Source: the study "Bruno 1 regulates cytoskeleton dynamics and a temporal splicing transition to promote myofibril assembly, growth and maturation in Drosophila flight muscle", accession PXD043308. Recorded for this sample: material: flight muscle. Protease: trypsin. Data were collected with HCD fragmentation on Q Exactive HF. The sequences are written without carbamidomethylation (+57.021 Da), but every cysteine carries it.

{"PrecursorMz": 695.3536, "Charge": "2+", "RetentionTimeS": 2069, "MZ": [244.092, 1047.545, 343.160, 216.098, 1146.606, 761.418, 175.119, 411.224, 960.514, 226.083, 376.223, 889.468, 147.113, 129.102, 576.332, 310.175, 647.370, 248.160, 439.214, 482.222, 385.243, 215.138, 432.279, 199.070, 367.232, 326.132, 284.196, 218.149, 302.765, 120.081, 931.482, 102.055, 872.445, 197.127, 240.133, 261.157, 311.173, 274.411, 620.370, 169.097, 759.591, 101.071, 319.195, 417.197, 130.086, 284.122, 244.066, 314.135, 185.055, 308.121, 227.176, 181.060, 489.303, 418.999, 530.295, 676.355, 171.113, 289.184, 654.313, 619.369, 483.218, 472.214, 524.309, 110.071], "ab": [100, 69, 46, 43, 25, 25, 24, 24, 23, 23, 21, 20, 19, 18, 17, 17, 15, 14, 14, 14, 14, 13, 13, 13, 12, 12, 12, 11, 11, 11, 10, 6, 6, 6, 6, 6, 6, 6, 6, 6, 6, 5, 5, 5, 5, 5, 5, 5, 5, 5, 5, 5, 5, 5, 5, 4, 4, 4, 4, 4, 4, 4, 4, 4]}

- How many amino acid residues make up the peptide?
  Length: 14 residues.

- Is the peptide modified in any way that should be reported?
  No, nothing to report.

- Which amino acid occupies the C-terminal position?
  Lysine (K)

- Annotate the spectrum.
  y1 = 147.11, y2 = 218.15, y3 = 289.18, y4 = 376.22, y5 = 489.30, y6 = 576.33, y7 = 647.37, y8 = 761.42, y9 = 889.47, y10 = 960.51, y11 = 1047.55, y12 = 1146.61, b2 = 244.09, b3 = 343.16, y1-18 = 129.10, y1-17 = 130.09, y9-17 = 872.45, b2-18 = 226.08, b3-17 = 326.13, b5-18 = 483.22, a2 = 216.10, immonium Q = 101.07, immonium E = 102.06

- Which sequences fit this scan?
  NEVSAQNASISAAK
Confidence: 99%
Runners-up: n/a

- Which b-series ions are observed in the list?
  b2 and b3.

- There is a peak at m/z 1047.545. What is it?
  You are looking at y11 at m/z 1047.545, which corresponds to the last 11 residues (SAQNASISAAK), charge 1+.